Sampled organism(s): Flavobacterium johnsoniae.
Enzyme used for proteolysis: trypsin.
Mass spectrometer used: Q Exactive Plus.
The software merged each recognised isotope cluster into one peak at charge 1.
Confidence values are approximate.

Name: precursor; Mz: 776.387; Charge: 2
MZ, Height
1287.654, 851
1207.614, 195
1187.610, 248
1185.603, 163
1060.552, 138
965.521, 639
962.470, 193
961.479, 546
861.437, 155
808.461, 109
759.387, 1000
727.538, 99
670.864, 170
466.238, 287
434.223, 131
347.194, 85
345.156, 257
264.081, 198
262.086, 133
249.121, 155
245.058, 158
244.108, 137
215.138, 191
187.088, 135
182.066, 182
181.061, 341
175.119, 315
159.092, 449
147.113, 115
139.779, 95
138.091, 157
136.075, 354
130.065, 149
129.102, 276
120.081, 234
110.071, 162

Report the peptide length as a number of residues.
Residue count: 14.

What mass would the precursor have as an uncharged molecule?
The expression (m/z − 1.00728) × 2 evaluates to 1550.759 Da.

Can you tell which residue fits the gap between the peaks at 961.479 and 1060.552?
The residue mass of valine (V) is 99.068, which matches the gap of 99.073.

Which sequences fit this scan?
1. WGTFVTTPEVSAEK - confident

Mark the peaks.
147.113: y1 | 347.194: y3 | 434.223: y4 | 759.387: y7 | 961.479: y9 | 1060.552: y10 | 1207.614: y11 | 244.108: b2 | 345.156: b3 | 129.102: y1-H2O | 120.081: imm(F) | 159.092: imm(W)

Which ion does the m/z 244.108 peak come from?
The identity of the m/z 244.108 peak is b2: the first 2 residues (WG), charge 1+.

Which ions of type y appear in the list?
y1, y3, y4, y7, y9, y10 and y11.

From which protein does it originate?
Candidate beta-galactosidase Glycoside hydrolase family 2 (Fjoh_4074, A5FCI9), residues 190 to 203.